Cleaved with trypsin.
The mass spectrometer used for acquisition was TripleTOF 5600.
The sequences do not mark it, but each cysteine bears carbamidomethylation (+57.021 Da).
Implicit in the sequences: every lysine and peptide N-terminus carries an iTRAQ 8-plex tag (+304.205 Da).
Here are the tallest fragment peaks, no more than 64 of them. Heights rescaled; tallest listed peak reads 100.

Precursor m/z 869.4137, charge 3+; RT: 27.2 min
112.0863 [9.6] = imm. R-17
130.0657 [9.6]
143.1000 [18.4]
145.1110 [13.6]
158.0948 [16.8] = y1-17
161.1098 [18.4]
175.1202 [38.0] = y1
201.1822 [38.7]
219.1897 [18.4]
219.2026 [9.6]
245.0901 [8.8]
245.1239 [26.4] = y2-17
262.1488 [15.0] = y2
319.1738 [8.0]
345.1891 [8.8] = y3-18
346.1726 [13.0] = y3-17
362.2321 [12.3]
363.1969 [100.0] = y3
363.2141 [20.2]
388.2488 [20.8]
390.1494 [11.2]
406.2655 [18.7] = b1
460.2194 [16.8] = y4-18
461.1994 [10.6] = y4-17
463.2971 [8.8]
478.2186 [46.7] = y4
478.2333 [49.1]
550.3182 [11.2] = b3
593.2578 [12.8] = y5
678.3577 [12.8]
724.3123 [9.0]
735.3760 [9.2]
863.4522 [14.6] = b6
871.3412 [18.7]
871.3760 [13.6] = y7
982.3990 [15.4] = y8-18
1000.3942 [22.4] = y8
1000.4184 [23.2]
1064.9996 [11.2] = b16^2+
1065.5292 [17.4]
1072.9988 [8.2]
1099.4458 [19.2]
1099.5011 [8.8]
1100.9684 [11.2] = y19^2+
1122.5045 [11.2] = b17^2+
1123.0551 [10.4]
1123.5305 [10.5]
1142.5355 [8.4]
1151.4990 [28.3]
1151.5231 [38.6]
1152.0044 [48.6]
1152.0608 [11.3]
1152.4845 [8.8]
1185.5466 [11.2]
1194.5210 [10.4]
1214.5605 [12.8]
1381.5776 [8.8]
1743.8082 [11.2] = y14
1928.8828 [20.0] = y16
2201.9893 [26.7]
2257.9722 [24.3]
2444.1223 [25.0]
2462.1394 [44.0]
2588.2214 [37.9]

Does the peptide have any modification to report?
None to report.

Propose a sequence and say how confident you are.
TGSQGQCTQVRVEFMDDTSR [0.99]

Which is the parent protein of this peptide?
Small ribosomal subunit protein eS28 (Rps28, P62858), residues 21 to 40.

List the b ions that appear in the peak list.
b1, b3, b6, b16 and b17.

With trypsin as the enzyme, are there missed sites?
The chain stayed uncut after R11, which makes 1.

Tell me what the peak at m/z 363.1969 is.
Ion y3 is the peak at m/z 363.1969: the last 3 residues (TSR), charge 1+.